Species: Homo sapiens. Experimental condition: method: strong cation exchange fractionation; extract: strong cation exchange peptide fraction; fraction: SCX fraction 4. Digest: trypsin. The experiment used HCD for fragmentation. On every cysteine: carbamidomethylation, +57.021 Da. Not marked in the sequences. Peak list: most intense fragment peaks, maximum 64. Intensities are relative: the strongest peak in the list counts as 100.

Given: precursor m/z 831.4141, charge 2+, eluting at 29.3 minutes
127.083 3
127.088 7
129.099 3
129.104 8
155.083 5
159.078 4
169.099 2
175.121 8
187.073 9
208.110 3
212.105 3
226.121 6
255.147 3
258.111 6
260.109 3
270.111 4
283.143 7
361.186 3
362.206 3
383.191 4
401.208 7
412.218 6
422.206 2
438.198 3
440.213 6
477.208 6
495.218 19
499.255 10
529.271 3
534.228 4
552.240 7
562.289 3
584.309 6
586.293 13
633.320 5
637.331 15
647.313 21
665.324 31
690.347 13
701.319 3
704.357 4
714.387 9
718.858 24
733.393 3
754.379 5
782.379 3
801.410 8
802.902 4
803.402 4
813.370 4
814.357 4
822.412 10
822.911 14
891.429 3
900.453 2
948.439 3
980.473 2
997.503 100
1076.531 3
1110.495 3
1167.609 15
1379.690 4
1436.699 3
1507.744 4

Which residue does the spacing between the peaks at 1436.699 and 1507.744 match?
The spacing of 71.045 matches alanine (A), whose residue mass is 71.037.

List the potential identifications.
GPAGPN(+0.98)GIPGEKGPAGER 0.99

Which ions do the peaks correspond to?
a2 127.088
b2 155.083
y1 175.121
b3-18 208.110
b3 226.121
b4 283.143
y3 361.186
int. PN(+0.98)GI 383.191
int. PGEK 412.218
int. PAGPN(+0.98) 438.198
b6-18 477.208
b6 495.218
y10(2+) 499.255
y5 529.271
b7-18 534.228
b7 552.240
y12(2+) 584.309
y6 586.293
a8 637.331
b8-18 647.313
b8 665.324
y14(2+) 690.347
y7 714.387
y15(2+) 718.858
y16(2+) 754.379
y17(2+) 802.902
y17(2+) 13C 803.402
parent-18(2+) 822.412
parent-18(2+) 13C 822.911
y9 900.453
b11 948.439
y10-17 980.473
y10 997.503
b12 1076.531
y12 1167.609
y14 1379.690
y15 1436.699
y16 1507.744

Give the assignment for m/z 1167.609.
Peak m/z 1167.609 -> y12: the last 12 residues (GIPGEKGPAGER), charge 1+.

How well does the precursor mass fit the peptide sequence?
The mass error is -2.0 ppm, as the calculated m/z is 831.4157.

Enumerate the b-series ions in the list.
b2, b3, b4, b6, b7, b8, b11 and b12.

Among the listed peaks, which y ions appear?
y1, y3, y5, y6, y7, y9, y10, y12, y14, y15, y16 and y17.